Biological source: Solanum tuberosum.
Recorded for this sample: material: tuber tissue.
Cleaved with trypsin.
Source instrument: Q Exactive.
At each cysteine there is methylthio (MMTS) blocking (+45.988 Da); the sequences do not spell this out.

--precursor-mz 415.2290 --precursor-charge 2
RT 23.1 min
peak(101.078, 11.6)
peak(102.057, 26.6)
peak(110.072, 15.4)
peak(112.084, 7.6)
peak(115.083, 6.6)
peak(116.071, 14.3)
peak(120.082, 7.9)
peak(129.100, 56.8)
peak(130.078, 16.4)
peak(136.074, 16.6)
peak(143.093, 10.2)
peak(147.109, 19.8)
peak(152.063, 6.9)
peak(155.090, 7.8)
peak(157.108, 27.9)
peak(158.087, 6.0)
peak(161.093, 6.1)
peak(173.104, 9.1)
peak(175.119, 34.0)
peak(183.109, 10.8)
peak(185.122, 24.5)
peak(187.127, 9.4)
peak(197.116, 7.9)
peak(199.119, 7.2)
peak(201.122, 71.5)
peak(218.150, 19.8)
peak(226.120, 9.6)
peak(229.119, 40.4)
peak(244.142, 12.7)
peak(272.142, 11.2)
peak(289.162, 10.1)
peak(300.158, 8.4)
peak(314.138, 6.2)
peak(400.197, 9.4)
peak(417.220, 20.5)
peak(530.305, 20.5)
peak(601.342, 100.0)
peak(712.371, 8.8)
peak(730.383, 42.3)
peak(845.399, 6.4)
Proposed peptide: VEALQNR
Match probability: 0.99
Modifications: none
Formula: C34H60N12O12
Calculated mass: 828.4454 Da
Precursor mass error: -2.3 ppm
Intensity explained: 51%
Cleavages seen: 6 of 6
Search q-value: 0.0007
Precursor neutral mass: 828.443 Da
Peak annotations: 157.108 = y1-H2O, 175.119 = y1, 201.122 = a2, 229.119 = b2, 289.162 = y2, 300.158 = b3, 400.197 = y3-NH3, 417.220 = y3, 530.305 = y4, 601.342 = y5, 712.371 = y6-H2O, 730.383 = y6